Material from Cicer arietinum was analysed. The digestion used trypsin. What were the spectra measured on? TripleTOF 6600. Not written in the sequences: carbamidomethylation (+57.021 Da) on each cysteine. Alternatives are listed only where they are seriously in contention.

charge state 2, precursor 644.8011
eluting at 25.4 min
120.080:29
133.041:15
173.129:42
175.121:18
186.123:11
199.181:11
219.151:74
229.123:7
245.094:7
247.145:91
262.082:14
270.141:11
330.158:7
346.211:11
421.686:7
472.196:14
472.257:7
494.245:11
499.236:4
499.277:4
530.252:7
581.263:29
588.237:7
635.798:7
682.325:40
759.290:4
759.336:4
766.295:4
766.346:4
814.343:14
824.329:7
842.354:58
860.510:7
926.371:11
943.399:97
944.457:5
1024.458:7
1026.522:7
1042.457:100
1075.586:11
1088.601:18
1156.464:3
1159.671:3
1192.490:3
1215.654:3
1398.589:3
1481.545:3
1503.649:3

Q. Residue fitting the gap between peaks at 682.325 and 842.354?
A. The distance between the peaks is 160.029, which fits the residue mass of cysteine (C) with carbamidomethylation, 160.031.

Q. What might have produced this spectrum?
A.
- VFVTCTSGFDR (99%)

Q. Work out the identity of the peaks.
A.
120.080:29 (imm(F))
133.041:15 (none)
173.129:42 (none)
175.121:18 (y1)
186.123:11 (none)
199.181:11 (none)
219.151:74 (a2)
229.123:7 (none)
245.094:7 (none)
247.145:91 (b2)
262.082:14 (none)
270.141:11 (none)
330.158:7 (none)
346.211:11 (b3)
421.686:7 (y7++)
472.196:14 (y8++)
472.257:7 (none)
494.245:11 (y4)
499.236:4 (none)
499.277:4 (none)
530.252:7 (none)
581.263:29 (y5)
588.237:7 (none)
635.798:7 (prec-H2O++)
682.325:40 (y6)
759.290:4 (none)
759.336:4 (none)
766.295:4 (none)
766.346:4 (none)
814.343:14 (none)
824.329:7 (y7-H2O)
842.354:58 (y7)
860.510:7 (none)
926.371:11 (y8-NH3)
943.399:97 (y8)
944.457:5 (none)
1024.458:7 (y9-H2O)
1026.522:7 (none)
1042.457:100 (y9)
1075.586:11 (none)
1088.601:18 (none)
1156.464:3 (none)
1159.671:3 (none)
1192.490:3 (none)
1215.654:3 (none)
1398.589:3 (none)
1481.545:3 (none)
1503.649:3 (none)

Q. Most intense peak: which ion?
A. The identity of the m/z 1042.457 peak is y9: the last 9 residues (VTCTSGFDR), charge 1+.

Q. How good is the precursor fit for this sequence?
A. A theoretical m/z of 644.8032 puts the error at -3.2 ppm.